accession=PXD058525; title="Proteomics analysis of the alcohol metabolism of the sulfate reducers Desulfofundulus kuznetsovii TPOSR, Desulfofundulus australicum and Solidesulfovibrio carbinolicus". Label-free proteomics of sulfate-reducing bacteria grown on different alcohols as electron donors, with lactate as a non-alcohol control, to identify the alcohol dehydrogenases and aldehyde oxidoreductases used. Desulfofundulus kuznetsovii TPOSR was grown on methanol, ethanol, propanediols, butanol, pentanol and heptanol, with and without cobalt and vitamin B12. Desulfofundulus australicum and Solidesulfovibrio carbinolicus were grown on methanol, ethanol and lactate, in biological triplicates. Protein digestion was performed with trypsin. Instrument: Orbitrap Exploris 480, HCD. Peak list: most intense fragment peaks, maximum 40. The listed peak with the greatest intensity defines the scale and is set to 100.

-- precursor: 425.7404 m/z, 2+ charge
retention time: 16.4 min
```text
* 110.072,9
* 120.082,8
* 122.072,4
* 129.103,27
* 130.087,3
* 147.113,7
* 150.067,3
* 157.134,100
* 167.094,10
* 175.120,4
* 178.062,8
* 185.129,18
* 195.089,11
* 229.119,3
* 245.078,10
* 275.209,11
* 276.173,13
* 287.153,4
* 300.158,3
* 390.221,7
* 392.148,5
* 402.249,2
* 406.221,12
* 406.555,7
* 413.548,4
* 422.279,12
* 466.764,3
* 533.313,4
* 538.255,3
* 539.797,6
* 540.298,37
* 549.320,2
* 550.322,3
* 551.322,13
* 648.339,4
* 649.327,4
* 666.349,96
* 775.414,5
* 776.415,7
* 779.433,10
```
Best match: AIDEFKK
Confidence: very high
Elemental formula: C39H63N9O12; Calculated mass: 849.4596 Da; Precursor mass error: +7.8 ppm; Share of listed intensity explained: 71%; Backbone bonds with an ion: 6 of 6; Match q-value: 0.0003; Protein match: ATP synthase subunit alpha (atpA, A0A4P6HP40); Position in protein: 492-498; Specificity: one end was not made by the enzyme
Peaks accounted for: y1 (147.113), y2 (275.209), y3 (422.279), y4 (551.322), y5 (666.349), y6 (779.433), y6^2 (390.221), b2 (185.129), b3 (300.158), y1-18 (129.103), y1-17 (130.087), y4-18 (533.313), y5-18 (648.339), y5-17 (649.327), a2 (157.134), internal ID (229.119), internal DE (245.078), internal FK (276.173), internal DEF (392.148), immonium F (120.082)